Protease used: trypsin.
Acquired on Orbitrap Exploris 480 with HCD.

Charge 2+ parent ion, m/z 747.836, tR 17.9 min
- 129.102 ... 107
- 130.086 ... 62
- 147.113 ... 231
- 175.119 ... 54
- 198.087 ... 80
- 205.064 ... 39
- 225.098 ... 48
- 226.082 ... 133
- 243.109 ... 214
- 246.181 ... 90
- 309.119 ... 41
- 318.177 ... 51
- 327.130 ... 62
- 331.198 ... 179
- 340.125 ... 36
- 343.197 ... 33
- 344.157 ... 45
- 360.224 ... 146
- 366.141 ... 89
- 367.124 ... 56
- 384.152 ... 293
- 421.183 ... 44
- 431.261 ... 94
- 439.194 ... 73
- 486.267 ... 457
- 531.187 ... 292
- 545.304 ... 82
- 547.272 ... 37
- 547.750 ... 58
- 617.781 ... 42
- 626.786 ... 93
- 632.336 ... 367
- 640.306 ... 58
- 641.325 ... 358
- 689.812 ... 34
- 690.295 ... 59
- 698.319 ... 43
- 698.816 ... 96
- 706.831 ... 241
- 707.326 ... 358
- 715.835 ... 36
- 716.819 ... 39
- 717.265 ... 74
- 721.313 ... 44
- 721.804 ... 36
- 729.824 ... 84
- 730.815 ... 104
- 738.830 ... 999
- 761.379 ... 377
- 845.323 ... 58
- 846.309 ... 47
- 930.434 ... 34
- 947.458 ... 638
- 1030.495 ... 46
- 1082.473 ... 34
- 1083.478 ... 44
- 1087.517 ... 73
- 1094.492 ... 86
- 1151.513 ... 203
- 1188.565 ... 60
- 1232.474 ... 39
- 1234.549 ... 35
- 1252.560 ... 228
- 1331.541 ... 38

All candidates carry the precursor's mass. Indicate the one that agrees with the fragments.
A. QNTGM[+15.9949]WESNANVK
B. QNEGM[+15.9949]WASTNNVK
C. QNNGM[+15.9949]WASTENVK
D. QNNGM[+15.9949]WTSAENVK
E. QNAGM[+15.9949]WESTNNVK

Choice A (QNTGM[+15.9949]WESNANVK). b and y ions matched in the spectrum: 15 for A, 6 for B, 6 for C, 6 for D and 6 for E.

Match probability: 99%
Identified fragments: y1 +K at 147.113, y2 +V at 246.181, y3 +N at 360.224, y4 +A at 431.261, y5 +N at 545.304, y6 +S at 632.336, y7 +E at 761.379, y8 +W at 947.458, y9 +M[+15.9949] at 1094.492, y9(2+) at 547.750, y10 +G at 1151.513, y11 +T at 1252.560, y11(2+) at 626.786, b2 +QN at 243.109, b3 +T at 344.157, y1-H2O at 129.102, y1-NH3 at 130.086, y3-NH3 at 343.197, y8-NH3 at 930.434, y9-CH4SO at 1030.495, y10-CH4SO at 1087.517, y11-CH4SO at 1188.565, y11-H2O at 1234.549, y11-H2O(2+) at 617.781, b2-H2O at 225.098, b2-NH3 at 226.082, b3-NH3 at 327.130, b4-NH3 at 384.152, b5-NH3 at 531.187, b6-NH3 at 717.265, b7-H2O at 845.323, b7-NH3 at 846.309, b11-NH3 at 1232.474, b12-NH3 at 1331.541, parent-CH4SO(2+) at 715.835, parent-H2O(2+) at 738.830, int(GM[+15.9949]) at 205.064